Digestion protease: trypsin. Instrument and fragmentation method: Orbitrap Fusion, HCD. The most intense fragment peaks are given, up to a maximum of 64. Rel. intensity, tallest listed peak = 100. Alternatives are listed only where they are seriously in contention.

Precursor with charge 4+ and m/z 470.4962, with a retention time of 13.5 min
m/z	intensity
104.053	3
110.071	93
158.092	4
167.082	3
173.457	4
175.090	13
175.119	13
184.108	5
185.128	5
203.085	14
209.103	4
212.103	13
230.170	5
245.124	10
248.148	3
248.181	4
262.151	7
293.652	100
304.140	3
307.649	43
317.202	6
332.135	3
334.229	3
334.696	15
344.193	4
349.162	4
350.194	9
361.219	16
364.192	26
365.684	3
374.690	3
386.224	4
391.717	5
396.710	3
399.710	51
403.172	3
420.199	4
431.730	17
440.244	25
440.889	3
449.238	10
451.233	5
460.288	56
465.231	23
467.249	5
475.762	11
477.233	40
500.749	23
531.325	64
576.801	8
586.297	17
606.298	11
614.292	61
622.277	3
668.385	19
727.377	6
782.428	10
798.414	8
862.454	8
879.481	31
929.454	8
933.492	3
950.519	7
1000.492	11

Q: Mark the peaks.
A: 175.119 = y1 +R, 262.151 = y2 +S, 361.219 = y3 +V, 460.288 = y4 +V, 531.325 = y5 +A, 668.385 = y6 +H, 334.696 = y6(2+), 782.428 = y7 +N, 391.717 = y7(2+), 879.481 = y8 +P, 440.244 = y8(2+), 950.519 = y9 +A, 475.762 = y9(2+), 576.801 = y11(2+) +AM, 317.202 = b1 +[TMT6plex]-S, 477.233 = b2 +C[Carbamidomethyl], 614.292 = b3 +H, 307.649 = b3(2+), 727.377 = b4 +L, 364.192 = b4(2+), 798.414 = b5 +A, 399.710 = b5(2+), 929.454 = b6 +M, 465.231 = b6(2+), 1000.492 = b7 +A, 500.749 = b7(2+), 606.298 = b9(2+) +PN, 158.092 = y1-NH3, 245.124 = y2-NH3, 344.193 = y3-NH3, 862.454 = y8-NH3, 431.730 = y8-NH3(2+), 933.492 = y9-NH3, 467.249 = y9-NH3(2+), 449.238 = a2, 586.297 = a3, 175.090 = internal-AM-CO, 184.108 = internal-PN-CO, 185.128 = internal-LA, 203.085 = internal-AM, 209.103 = internal-HA, 212.103 = internal-PN, 349.162 = internal-PNH, 420.199 = internal-APNH, 104.053 = immonium M, 110.071 = immonium H, 230.170 = cleaved tag

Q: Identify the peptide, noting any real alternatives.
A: [TMT6plex]-SC[Carbamidomethyl]HLAMAPNHAVVSR
Confidence: 99%

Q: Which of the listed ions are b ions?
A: b1, b2, b3, b4, b5, b6, b7 and b9.

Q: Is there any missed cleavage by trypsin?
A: No, none.

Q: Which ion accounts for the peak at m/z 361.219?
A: The ion observed at m/z 361.219 is y3. It represents the last 3 residues (VSR), charge 1+.